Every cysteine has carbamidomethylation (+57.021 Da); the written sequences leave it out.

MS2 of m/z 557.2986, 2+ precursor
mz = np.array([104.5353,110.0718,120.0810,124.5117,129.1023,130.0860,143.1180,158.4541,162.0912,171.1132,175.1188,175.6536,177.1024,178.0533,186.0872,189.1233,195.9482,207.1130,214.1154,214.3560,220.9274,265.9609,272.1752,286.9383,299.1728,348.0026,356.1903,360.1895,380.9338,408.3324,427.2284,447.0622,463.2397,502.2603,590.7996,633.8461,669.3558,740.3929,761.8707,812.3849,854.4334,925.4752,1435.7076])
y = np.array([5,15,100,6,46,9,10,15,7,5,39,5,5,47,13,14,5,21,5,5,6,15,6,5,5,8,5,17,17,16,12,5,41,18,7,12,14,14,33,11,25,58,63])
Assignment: LGGAQEIANAVA, 99%
Mods: none
Molecular formula: C47H80N14O17
Calculated mass: 1112.5826 Da
Precursor error: +0.1 ppm
Intensity explained: 21%
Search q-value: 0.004
Cleavage: one end was not made by the enzyme
Peak identities: y2 (189.12), b2 (171.11), b4 (299.17), b5 (427.23), b7 (669.36), b8 (740.39), b9 (854.43), b10 (925.48), y4-H2O (356.19), a2 (143.12)

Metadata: The biological material was derived from Escherichia coli. Sample conditions: strain: chi1488 (minicell-producing); material: minicells (cell poles); extract: anti-GFP pull-down of MS2-GFP-bound RNA, on-bead tryptic digest. Protease for the digest: trypsin. Instrument = Q Exactive Plus. Fragment m/z values are singly charged equivalents where a charge could be assigned, and as recorded otherwise.